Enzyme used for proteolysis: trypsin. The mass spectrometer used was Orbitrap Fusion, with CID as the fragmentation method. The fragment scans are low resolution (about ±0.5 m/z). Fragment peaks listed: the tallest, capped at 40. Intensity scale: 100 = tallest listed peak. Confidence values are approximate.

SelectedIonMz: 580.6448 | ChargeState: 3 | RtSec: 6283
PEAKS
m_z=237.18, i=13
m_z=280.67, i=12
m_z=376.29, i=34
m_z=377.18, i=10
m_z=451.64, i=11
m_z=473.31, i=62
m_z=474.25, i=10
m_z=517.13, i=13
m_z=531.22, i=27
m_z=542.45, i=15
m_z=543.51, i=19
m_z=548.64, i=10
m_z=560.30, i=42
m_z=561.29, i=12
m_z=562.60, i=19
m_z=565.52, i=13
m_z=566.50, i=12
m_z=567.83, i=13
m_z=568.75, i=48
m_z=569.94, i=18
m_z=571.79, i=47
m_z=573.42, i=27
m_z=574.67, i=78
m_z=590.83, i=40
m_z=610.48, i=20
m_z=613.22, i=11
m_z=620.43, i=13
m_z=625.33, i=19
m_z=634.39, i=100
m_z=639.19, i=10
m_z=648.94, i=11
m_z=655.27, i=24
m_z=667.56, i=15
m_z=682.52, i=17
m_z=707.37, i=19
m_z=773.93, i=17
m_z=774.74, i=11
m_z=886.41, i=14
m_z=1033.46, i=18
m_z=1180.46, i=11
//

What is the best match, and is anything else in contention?
QAVDQISSGFFSPK[+229.1629]
Match probability: 0.99

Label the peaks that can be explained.
376.29 [y1] | 473.31 [y2] | 237.18 [y2 2+] | 560.30 [y3] | 280.67 [y3 2+] | 707.37 [y4] | 543.51 [y8 2+] | 655.27 [b6] | 886.41 [b9] | 1033.46 [b10] | 517.13 [b10 2+] | 1180.46 [b11] | 590.83 [b11 2+] | 634.39 [b12 2+] | 625.33 [b12-H2O 2+] | 574.67 [parent-H2O 3+] | 377.18 [y1 M+1] | 474.25 [y2 M+1] | 561.29 [y3 M+1]

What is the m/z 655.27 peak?
That peak, m/z 655.27, is b6: the first 6 residues (QAVDQI), charge 1+.

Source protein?
Glycogen phosphorylase, brain form (PYGB, P11216), residues 741 to 754.

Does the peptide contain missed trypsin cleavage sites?
No missed cleavages.

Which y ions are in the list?
y1, y2, y3, y4 and y8.